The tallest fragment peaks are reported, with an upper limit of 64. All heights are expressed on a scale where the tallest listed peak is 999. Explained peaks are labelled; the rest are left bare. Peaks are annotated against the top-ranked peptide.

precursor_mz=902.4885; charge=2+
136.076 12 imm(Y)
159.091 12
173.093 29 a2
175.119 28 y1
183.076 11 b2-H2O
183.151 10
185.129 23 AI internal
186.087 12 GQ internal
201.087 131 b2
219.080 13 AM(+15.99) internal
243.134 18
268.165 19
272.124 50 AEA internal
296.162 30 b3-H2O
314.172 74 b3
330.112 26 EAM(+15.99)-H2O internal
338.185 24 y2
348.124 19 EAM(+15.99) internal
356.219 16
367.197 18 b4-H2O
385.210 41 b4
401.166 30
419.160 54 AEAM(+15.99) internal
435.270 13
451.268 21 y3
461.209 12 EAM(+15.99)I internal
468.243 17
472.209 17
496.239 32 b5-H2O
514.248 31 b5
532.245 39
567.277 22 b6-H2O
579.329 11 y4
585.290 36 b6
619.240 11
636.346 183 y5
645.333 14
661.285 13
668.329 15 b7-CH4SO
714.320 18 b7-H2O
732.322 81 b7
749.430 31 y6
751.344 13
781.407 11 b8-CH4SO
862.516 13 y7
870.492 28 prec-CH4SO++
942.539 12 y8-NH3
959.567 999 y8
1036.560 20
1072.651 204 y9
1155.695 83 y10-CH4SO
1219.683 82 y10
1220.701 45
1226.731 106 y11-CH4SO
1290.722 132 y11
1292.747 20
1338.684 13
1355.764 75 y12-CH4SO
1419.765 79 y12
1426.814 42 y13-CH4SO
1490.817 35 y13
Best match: EAIAEAM(+15.99)IPLIGQLYR [very high]
Calculated monoisotopic mass: 1802.9601 Da; Mass error: +1.3 ppm; Explained intensity: 90%; Bond coverage: 14 of 15; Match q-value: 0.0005; Precursor neutral mass: 1802.962 Da

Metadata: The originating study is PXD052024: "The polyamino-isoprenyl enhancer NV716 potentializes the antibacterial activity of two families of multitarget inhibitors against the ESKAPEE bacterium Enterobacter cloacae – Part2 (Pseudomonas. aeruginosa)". The sample material stems from Pseudomonas aeruginosa BWHPSA046. The sample: strain: PAO1; material: total cell lysate; extract: streptavidin enrichment of desthiobiotin-clicked proteins. Protein cleavage by trypsin. Instrument | Q Exactive Plus. The software merged each recognised isotope cluster into one peak at charge 1.